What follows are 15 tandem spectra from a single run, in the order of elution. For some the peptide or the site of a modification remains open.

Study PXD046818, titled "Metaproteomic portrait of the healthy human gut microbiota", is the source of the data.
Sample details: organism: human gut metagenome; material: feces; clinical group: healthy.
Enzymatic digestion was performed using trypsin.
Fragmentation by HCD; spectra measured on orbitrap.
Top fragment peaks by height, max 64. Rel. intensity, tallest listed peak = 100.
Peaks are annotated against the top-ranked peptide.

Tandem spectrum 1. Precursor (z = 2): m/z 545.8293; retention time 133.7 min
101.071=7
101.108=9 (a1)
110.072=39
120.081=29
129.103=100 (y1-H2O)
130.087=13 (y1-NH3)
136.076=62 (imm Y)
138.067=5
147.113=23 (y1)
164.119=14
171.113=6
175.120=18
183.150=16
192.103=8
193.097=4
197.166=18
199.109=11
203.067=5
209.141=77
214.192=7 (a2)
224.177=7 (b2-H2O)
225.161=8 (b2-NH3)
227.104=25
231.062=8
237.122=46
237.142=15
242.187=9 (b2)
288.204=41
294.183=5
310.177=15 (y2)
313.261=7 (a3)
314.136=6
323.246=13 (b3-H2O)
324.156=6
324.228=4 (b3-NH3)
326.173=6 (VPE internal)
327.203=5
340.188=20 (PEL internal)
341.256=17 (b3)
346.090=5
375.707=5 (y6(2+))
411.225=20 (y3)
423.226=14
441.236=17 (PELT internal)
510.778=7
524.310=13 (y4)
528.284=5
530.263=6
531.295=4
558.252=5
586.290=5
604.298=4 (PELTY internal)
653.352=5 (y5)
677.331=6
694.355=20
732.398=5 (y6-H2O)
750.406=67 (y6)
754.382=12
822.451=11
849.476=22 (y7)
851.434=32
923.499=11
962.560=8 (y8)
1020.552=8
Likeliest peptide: KLVPELTYK
Est. probability: 0.99
Runners-up: none close
Modifications: none
Calculated mass: 1089.6434 Da
Mass error: +0.6 ppm
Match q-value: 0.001
Cleavage: one end was not made by the enzyme

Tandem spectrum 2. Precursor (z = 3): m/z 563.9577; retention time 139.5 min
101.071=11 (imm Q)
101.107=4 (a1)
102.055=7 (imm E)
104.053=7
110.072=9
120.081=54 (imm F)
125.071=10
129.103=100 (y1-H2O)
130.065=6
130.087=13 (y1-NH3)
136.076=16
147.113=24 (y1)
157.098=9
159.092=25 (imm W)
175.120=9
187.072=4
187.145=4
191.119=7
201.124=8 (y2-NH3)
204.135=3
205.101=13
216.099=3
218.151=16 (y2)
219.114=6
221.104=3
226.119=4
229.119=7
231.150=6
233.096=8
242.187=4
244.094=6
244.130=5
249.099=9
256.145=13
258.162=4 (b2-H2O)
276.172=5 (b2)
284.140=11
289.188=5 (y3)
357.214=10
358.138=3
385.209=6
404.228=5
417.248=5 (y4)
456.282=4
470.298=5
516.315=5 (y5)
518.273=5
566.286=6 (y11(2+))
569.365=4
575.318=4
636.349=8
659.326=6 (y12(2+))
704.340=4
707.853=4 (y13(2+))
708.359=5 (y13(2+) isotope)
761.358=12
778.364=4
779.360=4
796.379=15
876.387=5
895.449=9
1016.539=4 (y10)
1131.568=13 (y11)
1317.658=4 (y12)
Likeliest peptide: KFPWN[+0.9840]GEADKVQAAK
Est. probability: 0.98
Runners-up: none close
Modifications: deamidation on N5
Calculated mass: 1688.8522 Da
Mass error: -0.6 ppm
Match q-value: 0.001

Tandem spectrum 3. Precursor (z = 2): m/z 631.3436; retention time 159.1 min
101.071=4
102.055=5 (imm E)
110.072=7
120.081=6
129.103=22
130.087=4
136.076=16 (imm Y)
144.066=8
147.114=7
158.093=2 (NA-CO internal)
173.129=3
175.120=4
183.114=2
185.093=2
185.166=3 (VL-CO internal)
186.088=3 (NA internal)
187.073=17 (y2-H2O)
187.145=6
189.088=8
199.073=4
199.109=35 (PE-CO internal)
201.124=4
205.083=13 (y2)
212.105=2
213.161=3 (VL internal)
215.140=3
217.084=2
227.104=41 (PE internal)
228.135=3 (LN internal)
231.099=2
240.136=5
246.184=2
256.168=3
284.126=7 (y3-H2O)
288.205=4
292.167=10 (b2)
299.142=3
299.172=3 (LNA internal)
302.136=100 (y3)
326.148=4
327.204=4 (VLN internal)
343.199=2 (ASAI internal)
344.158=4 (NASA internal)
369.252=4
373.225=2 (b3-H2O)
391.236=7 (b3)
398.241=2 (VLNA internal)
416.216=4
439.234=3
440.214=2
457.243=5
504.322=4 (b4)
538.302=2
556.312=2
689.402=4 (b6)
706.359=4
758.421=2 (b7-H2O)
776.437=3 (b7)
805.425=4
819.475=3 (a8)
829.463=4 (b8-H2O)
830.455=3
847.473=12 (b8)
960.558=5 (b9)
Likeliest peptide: YKVLNASAIPEG
Est. probability: 0.99
Runners-up: none close
Modifications: none
Calculated mass: 1260.6714 Da
Mass error: +1.0 ppm
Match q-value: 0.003
Cleavage: one end was not made by the enzyme

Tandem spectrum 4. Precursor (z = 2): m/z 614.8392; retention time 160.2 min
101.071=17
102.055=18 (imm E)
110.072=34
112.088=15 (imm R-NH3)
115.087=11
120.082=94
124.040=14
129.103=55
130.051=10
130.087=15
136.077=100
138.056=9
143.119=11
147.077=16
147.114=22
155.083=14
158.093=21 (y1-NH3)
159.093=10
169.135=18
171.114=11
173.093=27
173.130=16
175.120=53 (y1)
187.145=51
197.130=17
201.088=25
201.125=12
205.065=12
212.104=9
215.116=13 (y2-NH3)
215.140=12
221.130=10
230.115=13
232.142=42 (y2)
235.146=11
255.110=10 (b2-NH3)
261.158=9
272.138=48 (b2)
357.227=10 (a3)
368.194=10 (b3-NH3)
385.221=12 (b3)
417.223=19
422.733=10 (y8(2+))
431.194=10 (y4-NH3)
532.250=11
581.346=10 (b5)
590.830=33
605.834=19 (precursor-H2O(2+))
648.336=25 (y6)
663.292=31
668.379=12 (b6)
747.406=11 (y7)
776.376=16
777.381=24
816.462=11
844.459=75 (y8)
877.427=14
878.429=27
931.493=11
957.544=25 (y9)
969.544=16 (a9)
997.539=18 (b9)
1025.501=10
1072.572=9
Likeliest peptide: [+27.9949]-SRLPVSLSEGR
Est. probability: 0.80
Runners-up: S[+27.9949]RLPVSLSEGR, 0.10

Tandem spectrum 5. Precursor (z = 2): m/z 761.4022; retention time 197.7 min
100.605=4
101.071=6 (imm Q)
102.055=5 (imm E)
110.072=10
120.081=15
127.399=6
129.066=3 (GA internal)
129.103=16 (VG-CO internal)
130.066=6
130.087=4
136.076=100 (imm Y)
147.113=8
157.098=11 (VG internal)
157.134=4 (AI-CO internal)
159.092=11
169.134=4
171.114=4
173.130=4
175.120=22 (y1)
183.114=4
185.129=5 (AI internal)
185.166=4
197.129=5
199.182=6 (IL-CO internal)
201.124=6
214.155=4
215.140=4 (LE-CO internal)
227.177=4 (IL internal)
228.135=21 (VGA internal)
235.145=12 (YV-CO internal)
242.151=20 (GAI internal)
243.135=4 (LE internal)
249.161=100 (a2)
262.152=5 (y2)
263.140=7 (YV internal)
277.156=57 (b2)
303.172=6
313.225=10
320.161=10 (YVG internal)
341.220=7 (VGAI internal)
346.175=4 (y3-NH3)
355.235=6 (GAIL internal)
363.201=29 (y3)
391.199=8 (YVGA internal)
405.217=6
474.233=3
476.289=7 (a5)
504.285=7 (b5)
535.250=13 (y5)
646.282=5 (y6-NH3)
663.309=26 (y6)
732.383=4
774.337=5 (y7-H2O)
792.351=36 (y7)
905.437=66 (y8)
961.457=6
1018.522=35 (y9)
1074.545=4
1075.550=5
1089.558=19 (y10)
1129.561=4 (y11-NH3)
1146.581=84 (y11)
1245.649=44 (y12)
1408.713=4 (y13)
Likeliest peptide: LYVGAILEQGDTSR
Est. probability: 0.99
Runners-up: none close
Modifications: none
Calculated mass: 1520.7835 Da
Mass error: +4.2 ppm
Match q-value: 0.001
Cleavage: one end was not made by the enzyme

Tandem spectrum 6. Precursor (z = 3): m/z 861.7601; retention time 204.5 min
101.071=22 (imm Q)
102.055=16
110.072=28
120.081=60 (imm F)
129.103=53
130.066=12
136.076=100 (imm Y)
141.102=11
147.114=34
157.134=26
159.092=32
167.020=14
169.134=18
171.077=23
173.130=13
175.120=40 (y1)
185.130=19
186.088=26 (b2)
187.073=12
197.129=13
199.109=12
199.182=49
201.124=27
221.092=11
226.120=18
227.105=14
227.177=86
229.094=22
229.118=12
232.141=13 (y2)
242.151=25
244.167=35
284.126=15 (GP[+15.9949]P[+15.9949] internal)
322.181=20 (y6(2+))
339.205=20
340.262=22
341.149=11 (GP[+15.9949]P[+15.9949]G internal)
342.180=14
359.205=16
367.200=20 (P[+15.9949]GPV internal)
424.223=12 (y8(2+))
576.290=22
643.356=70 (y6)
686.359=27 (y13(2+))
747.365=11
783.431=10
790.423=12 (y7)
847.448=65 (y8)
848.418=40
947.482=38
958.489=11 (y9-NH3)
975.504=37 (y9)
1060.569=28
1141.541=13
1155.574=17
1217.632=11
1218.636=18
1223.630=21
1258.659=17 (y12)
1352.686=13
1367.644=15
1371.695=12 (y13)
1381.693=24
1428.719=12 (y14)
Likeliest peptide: GQP[+15.9949]GPVGPQGYTGP[+15.9949]P[+15.9949]GLQGFP[+15.9949]GLQGR
Est. probability: 0.35
Runners-up: none close

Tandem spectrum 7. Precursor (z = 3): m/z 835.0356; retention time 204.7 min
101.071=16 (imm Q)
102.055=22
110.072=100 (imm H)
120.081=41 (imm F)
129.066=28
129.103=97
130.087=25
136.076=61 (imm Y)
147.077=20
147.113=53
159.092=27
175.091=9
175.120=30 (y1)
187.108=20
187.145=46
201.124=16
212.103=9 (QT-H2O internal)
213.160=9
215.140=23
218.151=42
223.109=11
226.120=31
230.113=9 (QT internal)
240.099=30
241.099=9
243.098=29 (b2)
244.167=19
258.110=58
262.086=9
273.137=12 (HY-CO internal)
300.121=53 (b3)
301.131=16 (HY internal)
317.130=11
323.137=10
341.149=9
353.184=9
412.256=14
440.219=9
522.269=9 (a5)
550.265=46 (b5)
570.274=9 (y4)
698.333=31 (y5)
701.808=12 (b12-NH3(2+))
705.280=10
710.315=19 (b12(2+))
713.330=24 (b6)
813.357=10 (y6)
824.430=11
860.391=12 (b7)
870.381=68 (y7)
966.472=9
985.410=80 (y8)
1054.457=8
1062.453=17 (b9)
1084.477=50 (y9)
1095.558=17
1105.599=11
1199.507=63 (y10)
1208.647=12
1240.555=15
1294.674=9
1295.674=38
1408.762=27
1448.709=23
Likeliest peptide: [+27.9949]-VDGLHYFSDNKDVDGDQTYMR
Est. probability: 0.90
Runners-up: none close
Modifications: formylation on the N-terminus
Calculated mass: 2502.0758 Da
Mass error: +3.7 ppm
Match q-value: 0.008

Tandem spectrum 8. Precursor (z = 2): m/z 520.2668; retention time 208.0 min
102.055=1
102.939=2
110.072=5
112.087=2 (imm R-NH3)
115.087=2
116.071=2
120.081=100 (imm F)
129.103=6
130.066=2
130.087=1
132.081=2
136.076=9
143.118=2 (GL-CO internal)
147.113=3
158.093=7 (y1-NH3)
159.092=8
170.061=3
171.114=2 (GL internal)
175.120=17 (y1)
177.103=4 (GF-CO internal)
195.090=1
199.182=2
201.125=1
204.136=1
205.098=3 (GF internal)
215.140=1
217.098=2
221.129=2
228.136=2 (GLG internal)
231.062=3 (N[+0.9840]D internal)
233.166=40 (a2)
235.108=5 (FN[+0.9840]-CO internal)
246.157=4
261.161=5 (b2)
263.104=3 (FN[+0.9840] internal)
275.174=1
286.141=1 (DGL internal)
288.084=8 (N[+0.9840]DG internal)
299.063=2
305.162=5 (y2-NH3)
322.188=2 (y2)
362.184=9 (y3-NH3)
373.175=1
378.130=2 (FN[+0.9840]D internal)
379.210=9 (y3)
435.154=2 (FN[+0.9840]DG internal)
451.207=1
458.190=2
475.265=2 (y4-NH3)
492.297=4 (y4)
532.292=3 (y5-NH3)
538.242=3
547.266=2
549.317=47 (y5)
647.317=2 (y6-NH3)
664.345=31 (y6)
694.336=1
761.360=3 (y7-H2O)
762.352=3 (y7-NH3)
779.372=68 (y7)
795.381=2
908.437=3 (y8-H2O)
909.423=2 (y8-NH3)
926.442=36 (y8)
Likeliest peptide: LFN[+0.9840]DGLGFR
Est. probability: 0.99
Runners-up: none close
Modifications: deamidation on N3
Calculated mass: 1038.5134 Da
Mass error: +5.4 ppm
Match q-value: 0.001

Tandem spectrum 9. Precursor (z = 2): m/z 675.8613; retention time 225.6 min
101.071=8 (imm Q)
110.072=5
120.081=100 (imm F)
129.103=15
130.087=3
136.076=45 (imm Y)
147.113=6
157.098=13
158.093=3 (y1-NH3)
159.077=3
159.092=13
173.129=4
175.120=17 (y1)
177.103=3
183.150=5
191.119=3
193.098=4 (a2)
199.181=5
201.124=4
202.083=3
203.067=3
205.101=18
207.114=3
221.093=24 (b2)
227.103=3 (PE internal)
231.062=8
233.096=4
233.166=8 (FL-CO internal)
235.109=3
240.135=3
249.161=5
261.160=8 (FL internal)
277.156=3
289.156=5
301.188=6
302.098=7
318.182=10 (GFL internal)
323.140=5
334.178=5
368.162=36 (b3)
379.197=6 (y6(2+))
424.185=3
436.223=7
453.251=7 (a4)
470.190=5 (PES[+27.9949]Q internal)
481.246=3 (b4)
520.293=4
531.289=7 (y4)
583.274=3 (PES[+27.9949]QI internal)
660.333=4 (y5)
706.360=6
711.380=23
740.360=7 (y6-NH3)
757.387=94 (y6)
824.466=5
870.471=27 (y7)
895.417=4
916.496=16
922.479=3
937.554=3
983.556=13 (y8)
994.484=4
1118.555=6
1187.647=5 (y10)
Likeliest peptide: YGFLLPES[+27.9949]QIR
Est. probability: 0.85
Runners-up: none close
Modifications: formylation on S8
Calculated mass: 1349.6980 Da
Mass error: +7.5 ppm
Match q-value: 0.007

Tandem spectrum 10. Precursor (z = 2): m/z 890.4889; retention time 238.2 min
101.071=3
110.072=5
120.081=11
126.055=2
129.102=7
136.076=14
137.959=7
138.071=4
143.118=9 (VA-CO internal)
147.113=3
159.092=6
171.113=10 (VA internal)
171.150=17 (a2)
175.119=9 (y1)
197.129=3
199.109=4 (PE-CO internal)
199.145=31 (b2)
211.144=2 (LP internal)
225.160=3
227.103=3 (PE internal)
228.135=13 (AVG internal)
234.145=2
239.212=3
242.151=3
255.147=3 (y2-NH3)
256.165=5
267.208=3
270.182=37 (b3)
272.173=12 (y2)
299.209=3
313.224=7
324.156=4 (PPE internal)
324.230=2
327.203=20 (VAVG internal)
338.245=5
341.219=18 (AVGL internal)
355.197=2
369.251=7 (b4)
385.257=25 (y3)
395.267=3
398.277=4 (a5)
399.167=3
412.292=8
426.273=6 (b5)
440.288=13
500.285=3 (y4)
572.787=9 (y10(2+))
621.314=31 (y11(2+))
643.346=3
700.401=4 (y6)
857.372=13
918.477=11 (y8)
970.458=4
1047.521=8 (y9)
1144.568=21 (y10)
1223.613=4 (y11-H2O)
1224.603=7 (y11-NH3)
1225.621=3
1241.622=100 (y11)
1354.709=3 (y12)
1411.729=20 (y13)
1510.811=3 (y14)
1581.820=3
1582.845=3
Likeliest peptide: VVAVGLPPEAM[+15.9949]SLDIPR
Est. probability: 0.85
Runners-up: VVAVGLPPESMSLDIPR, 0.05
Modifications: oxidation on M11
Calculated mass: 1778.9601 Da
Mass error: +1.8 ppm

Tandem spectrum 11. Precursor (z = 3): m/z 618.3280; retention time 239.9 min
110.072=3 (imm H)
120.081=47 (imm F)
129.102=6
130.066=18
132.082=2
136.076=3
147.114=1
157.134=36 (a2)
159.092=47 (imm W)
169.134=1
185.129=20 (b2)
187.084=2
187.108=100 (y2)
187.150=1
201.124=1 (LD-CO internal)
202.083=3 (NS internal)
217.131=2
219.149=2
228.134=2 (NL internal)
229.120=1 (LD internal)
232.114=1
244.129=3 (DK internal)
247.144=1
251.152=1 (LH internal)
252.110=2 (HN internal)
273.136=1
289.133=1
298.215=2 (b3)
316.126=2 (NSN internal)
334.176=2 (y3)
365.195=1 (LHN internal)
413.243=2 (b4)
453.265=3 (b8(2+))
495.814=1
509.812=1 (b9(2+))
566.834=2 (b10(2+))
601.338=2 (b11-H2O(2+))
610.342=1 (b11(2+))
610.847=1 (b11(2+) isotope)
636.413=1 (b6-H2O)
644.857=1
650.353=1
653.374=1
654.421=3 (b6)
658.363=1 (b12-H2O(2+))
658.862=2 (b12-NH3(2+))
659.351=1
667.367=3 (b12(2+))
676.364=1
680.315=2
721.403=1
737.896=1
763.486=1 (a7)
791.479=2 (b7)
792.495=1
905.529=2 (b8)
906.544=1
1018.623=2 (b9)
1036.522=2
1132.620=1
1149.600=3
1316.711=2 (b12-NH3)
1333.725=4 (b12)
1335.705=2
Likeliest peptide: AILDKLHNLNSNWFPA
Est. probability: 0.99
Runners-up: none close
Modifications: none
Calculated mass: 1851.9632 Da
Mass error: -0.5 ppm
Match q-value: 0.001
Cleavage: one end was not made by the enzyme

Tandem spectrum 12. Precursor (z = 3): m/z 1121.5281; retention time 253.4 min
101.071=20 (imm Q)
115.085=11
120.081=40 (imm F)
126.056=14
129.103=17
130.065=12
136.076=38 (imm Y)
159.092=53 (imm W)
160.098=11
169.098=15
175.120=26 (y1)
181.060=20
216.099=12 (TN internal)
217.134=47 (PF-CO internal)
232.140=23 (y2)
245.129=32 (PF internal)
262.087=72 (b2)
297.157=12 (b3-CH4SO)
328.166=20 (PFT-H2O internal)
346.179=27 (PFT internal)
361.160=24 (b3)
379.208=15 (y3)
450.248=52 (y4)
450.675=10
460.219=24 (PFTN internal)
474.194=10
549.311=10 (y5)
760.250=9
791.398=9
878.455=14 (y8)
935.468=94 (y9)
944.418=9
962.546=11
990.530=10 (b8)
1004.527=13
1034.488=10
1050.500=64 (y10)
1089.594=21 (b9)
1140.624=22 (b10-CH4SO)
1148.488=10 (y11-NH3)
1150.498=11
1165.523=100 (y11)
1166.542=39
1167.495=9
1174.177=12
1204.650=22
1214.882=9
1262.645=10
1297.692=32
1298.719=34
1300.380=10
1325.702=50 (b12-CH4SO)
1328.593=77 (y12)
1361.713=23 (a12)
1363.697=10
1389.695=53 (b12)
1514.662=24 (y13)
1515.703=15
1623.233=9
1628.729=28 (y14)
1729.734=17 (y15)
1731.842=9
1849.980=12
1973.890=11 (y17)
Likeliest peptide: NM[+15.9949]VIFRNVVDGQPFTNWYDN[+0.9840]GSNQVAFGR
Est. probability: 0.99
Runners-up: none close
Modifications: oxidation on M2 and deamidation on N20
Calculated mass: 3361.5575 Da
Mass error: +1.5 ppm
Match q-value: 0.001

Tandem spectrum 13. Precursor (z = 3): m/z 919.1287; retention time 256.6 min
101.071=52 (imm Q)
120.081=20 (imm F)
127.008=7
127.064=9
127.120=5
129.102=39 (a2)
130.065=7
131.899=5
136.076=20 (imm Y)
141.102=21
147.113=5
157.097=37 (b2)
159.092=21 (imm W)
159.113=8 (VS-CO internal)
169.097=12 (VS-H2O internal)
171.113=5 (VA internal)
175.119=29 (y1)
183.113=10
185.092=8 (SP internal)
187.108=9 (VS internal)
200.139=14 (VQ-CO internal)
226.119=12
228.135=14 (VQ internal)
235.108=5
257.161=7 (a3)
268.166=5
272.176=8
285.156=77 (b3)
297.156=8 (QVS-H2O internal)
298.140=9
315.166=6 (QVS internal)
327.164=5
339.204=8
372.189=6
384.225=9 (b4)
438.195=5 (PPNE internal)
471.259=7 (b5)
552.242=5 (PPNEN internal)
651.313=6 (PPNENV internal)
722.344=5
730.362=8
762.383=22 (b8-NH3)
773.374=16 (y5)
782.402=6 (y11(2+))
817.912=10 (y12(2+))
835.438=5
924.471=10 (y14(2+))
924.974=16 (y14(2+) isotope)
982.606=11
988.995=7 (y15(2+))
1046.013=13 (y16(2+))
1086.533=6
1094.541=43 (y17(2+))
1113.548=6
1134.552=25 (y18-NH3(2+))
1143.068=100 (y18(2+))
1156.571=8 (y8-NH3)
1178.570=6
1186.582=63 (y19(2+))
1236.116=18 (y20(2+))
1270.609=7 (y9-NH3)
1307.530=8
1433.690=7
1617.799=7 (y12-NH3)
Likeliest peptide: GVQVSPPNENVAIYNPFRPWWER
Est. probability: 0.99
Runners-up: none close
Modifications: none
Calculated mass: 2754.3667 Da
Mass error: -0.9 ppm
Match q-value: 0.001
Cleavage: one end was not made by the enzyme

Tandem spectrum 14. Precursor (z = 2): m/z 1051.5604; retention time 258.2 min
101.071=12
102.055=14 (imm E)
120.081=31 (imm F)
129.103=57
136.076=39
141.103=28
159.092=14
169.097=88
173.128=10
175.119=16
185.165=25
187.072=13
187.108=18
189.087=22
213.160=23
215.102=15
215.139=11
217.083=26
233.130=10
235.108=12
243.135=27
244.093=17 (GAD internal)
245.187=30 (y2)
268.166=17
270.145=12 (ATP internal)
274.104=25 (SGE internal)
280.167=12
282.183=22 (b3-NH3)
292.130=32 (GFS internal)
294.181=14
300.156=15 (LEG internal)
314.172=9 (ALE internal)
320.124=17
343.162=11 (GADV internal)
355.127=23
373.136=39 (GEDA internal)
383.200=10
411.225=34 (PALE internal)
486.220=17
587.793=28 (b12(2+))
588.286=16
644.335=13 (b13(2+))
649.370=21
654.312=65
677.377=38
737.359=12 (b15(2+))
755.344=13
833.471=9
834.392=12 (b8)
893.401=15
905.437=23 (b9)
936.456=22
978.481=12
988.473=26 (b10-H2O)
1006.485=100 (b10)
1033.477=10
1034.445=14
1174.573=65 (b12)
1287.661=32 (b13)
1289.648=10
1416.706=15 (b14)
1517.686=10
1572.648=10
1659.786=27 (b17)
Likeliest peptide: IKGFSGEDATPALEGADVVLI
Est. probability: 0.90
Runners-up: none close
Modifications: none
Calculated mass: 2101.0943 Da
Mass error: +5.7 ppm
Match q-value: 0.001
Cleavage: one end was not made by the enzyme

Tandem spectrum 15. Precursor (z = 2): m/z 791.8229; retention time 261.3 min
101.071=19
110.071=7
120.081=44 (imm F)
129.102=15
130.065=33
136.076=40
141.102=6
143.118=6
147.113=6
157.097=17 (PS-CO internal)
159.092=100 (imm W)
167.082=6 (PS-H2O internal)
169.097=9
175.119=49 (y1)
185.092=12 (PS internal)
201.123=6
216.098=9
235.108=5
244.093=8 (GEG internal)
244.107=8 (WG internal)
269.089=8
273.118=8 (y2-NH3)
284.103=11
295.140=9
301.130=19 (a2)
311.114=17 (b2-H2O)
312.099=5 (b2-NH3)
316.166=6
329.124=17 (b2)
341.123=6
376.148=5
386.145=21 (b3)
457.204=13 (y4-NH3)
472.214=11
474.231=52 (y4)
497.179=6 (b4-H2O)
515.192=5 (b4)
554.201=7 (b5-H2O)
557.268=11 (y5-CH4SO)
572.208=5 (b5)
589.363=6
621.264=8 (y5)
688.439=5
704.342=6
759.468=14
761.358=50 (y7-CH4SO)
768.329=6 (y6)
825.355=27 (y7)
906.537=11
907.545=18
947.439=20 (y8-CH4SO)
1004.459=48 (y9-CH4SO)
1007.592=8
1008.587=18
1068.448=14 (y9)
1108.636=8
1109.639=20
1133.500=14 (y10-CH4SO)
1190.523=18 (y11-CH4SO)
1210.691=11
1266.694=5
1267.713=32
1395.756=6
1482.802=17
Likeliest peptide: [+27.9949]-NWGEGWGFM[+15.9949]PSDR
Est. probability: 0.85
Runners-up: none close
Modifications: formylation on the N-terminus and oxidation on M9
Calculated mass: 1581.6307 Da
Mass error: +0.4 ppm
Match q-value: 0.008